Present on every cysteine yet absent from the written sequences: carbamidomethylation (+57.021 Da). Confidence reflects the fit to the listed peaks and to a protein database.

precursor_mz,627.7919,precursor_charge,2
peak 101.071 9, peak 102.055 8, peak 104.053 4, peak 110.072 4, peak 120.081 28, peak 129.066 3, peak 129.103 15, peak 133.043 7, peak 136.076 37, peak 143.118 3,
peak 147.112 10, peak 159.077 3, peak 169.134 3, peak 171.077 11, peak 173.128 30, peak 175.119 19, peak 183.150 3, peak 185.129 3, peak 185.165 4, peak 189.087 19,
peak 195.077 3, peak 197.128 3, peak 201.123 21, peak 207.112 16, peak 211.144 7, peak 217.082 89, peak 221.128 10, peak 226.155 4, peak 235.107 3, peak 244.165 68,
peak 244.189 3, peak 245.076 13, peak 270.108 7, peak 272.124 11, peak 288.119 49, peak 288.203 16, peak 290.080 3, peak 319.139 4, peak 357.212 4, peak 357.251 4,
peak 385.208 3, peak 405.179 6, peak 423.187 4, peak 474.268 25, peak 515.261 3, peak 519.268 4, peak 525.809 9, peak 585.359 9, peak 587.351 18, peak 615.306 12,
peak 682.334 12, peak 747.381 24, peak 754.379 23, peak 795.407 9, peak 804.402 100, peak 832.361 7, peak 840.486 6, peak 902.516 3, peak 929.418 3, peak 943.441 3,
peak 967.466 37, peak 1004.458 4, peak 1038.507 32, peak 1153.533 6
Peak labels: 175.12: y1 +R, 288.20: y2 +L, 474.27: y4 +GE, 587.35: y5 +L, 747.38: y6 +C, 804.40: y7 +G, 967.47: y8 +Y, 1038.51: y9 +A, 1153.53: y10 +D, 217.08: b2 +TD, 288.12: b3 +A, 270.11: b3-H2O, 189.09: a2, 207.11: int. AY-CO, 235.11: int. AY, 102.06: Imm-E, 133.04: Imm-C(cam), 136.08: Imm-Y
Possible sequences:
1) TDAYGCLGELR, near certain, 99%
Molecular formula: C52H83N15O19S; Monoisotopic mass: 1253.5710 Da; Error: -1.4 ppm; Backbone bonds with an ion: 9 of 10; Species: Homo sapiens; Neutral mass: 1253.569 Da; Stretches of unproven order: G8-E9

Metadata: Taxon: Homo sapiens. Conditions of this sample: run type: fraction series; strain: Hep3B; material: cells; health: hepatocellular carcinoma; method: Q Exactive, data-dependent LC-MS/MS; fraction: fraction 22. Fragmentation was carried out by HCD.